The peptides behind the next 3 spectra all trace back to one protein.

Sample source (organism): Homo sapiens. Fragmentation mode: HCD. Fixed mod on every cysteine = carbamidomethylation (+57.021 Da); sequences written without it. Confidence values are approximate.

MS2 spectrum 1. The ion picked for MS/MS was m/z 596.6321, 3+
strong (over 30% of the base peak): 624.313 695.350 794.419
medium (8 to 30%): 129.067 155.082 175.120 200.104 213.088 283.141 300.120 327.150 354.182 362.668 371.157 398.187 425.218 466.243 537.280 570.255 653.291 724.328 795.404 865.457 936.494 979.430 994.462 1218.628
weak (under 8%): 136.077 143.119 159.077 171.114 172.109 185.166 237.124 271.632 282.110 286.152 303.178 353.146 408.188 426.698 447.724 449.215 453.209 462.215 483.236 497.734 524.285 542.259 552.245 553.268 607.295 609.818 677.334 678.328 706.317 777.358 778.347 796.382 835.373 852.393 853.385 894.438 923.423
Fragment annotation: 175.120 (y1 +R), 303.178 (y2 +Q), 466.243 (y3 +Y), 537.280 (y4 +A), 624.313 (y5 +S), 695.350 (y6 +A), 794.419 (y7 +V), 865.457 (y8 +A), 936.494 (y9 +A), 1218.628 (y12 +PGQ), 609.818 (y12^2), 129.067 (b2 +GA), 200.104 (b3 +A), 570.255 (b7), 724.328 (b9 +PG), 852.393 (b10 +Q), 923.423 (b11 +A), 994.462 (b12 +A), 286.152 (y2-17), 449.215 (y3-17), 677.334 (y6-18), 678.328 (y6-17), 552.245 (b7-18), 706.317 (b9-18), 172.109 (a3), 542.259 (a7), 894.438 (prec^2), 143.119 (int. AV-28), 155.082 (int. PG), 159.077 (int. SA), 171.114 (int. AV), 213.088 (int. PD), 282.110 (int. PDS-18), 283.141 (int. PGQ), 300.120 (int. PDS), 354.182 (int. APGQ), 371.157 (int. APDS), 425.218 (int. PGQAA), 524.285 (int. PGQAAV), 136.077 (imm Y)
Peptide call: GAAPDSAPGQAAVASAYQR (high)

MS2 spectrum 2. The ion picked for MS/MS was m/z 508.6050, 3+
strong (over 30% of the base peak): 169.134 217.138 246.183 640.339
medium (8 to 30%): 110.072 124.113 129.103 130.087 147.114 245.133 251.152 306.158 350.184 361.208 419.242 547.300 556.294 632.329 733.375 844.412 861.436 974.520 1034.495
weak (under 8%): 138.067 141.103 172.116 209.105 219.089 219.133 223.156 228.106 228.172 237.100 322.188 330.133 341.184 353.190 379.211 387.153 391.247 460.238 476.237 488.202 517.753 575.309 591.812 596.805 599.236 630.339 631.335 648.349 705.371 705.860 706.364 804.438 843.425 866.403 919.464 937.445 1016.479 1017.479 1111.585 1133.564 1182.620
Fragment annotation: 147.114 (y1 +K), 246.183 (y2 +V), 361.208 (y3 +D), 476.237 (y4 +D), 575.309 (y5 +V), 632.329 (y6 +G), 733.375 (y7 +T), 861.436 (y8 +Q), 974.520 (y9 +L), 1111.585 (y10 +H), 556.294 (y10^2), 1182.620 (y11 +A), 591.812 (y11^2), 640.339 (y12^2 +P), 705.860 (y13^2 +M), 245.133 (b2 +IM), 129.103 (y1-18), 130.087 (y1-17), 228.172 (y2-18), 843.425 (y8-18), 844.412 (y8-17), 631.335 (y12-18^2), 217.138 (a2), 209.105 (int. AH), 223.156 (int. HL-28), 251.152 (int. HL), 306.158 (int. PAH), 322.188 (int. AHL), 330.133 (int. VDD), 379.211 (int. HLQ), 387.153 (int. GVDD), 419.242 (int. PAHL), 547.300 (int. PAHLQ), 648.349 (int. PAHLQT), 110.072 (imm H), 706.364 (y13^2 13C)
Peptide call: IMPAHLQTGVDDVK (high)

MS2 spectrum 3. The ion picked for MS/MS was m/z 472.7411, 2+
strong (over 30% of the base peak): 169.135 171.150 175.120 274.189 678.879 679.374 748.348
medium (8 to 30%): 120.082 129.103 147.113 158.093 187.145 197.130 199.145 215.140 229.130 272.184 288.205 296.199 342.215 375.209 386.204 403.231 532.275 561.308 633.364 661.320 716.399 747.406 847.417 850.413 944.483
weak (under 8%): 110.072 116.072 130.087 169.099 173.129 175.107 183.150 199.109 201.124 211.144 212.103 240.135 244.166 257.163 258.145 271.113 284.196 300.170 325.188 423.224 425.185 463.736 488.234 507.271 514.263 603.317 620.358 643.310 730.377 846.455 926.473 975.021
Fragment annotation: 175.120 (y1 +R), 274.189 (y2 +V), 403.231 (y3 +E), 532.275 (y4 +E), 661.320 (y5 +E), 748.348 (y6 +S), 847.417 (y7 +V), 197.130 (b2 +PV), 158.093 (y1-17), 257.163 (y2-17), 386.204 (y3-17), 514.263 (y4-18), 643.310 (y5-18), 169.135 (a2), 463.736 (prec-18^2)
Peptide call: PVSEEEVR (high)

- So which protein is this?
  Phenylethanolamine N-methyltransferase (PNMT, P11086).

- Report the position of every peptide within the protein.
  GAAPDSAPGQAAVASAYQR (11-29), PVSEEEVR (233-240), IMPAHLQTGVDDVK (257-270).

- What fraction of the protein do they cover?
  They cover 15% of the protein, 41 of its 282 residues.